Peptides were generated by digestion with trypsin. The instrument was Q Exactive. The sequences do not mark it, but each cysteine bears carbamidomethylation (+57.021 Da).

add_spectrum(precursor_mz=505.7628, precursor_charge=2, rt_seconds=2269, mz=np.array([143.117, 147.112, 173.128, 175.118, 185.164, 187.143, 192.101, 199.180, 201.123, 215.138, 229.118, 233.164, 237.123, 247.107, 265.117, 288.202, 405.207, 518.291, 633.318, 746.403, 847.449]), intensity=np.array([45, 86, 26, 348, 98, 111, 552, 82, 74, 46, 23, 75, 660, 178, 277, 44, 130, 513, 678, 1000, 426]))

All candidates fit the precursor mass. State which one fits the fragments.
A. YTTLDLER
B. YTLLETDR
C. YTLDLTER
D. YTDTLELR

C, that is, YTLDLTER.

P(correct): 99%
Matched peaks:
175.118: y_1
187.143: int TL-CO
201.123: int LD-CO
215.138: int TL
229.118: int LD
237.123: a_2
247.107: b_2-H2O
265.117: b_2
405.207: y_3
518.291: y_4
633.318: y_5
746.403: y_6
847.449: y_7